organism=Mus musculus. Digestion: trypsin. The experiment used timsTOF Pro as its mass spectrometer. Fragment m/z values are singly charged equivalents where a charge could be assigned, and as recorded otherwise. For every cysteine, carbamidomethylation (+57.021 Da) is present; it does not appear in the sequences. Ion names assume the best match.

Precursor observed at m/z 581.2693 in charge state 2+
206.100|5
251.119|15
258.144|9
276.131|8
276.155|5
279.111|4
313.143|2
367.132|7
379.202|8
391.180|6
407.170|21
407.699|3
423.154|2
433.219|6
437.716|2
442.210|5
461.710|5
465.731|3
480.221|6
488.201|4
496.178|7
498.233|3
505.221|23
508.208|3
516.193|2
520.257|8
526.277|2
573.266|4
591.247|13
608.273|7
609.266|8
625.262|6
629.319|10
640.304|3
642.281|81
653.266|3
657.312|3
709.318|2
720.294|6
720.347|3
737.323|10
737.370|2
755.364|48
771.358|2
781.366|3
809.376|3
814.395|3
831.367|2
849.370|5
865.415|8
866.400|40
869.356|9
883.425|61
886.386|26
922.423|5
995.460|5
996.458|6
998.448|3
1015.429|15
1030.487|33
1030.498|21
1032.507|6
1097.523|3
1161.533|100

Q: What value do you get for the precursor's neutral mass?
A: Neutral mass = 2 × (m/z − 1.00728) = 1160.524 Da.

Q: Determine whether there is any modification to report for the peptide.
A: No, none to report.

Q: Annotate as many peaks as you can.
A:
| m/z | ion |
|---|---|
| 1161.53 | p |
| 642.28 | y5 |
| 883.43 | y7 |
| 755.36 | y6 |
| 866.40 | y7-NH3 |
| 886.39 | b7 |
| 505.22 | y4 |
| 407.17 | b3 |
| 1030.50 | y8 |
| 1015.43 | b8 |
| 251.12 | a2 |
| 629.32 | a5 |
| 258.14 | y2-H2O |
| 869.36 | b7-NH3 |
| 276.13 | internal FQ |
| 520.26 | b4 |
| 865.42 | y7-H2O |
| 496.18 | internal HNDE |
| 367.13 | internal HND |
| 625.26 | y5-NH3 |
| 480.22 | internal LHND |
| 433.22 | y7-H2O++ |
| 391.18 | y3 |
| 442.21 | y7++ |
| 276.16 | y2 |
| 488.20 | y4-NH3 |
| 279.11 | b2 |
| 657.31 | b5 |
| 737.37 | y6-H2O |
| 771.36 | b6 |
| 526.28 | internal FQLH |

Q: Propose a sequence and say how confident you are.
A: MFQLHNDEK
Conf.: 99%

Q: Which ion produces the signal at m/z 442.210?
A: For m/z 442.210, the assignment is y7++: the last 7 residues (QLHNDEK), charge 2+.